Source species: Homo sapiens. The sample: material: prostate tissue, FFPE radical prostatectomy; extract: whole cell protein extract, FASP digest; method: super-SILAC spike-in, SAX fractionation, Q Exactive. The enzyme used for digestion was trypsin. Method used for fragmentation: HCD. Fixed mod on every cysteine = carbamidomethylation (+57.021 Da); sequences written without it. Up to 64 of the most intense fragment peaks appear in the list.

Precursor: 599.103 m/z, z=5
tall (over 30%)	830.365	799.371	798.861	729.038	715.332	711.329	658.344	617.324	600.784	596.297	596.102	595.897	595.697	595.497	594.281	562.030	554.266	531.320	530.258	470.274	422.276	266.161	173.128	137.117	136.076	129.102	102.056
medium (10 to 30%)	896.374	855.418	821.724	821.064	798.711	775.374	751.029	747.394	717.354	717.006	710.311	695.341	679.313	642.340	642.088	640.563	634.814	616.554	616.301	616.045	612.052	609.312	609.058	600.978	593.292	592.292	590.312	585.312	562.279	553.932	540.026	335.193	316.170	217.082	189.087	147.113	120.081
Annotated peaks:
| m/z | ion |
|---|---|
| 147.11 | y1 |
| 335.19 | y3 |
| 531.32 | y5 |
| 266.16 | y5^2 |
| 747.39 | y7 |
| 679.31 | y18^3 |
| 717.01 | y19^3 |
| 798.71 | y22^3 |
| 470.27 | b4 |
| 658.34 | b12^2 |
| 821.06 | b22^3 |
| 129.10 | y1-18 |
| 642.34 | y6-18 |
| 585.31 | b11-17^2 |
| 595.50 | precursor-18^5 |
| 595.70 | precursor-17^5 |
| 102.06 | immonium E |
| 595.90 | precursor-17^5 iso1 |
| 596.10 | precursor-17^5 iso2 |
| 596.30 | precursor-17^5 iso3 |
Peptide matches:
- RIAEKGSTIETEQKEDKGEDSEPVTSK [very likely]
Modifications: none
Chemical formula: C123H207N35O51
Theoretical neutral mass: 2990.4680 Da
Protein match: Protein enabled homolog (ENAH, Q8N8S7)
Protein's organism: Homo sapiens
Measured neutral mass: 2990.479 Da
Residues whose order the peaks leave open: R1-E4, G6-T8, E10-E12, Q13-D20, S21-E22, P23-V24, T25-S26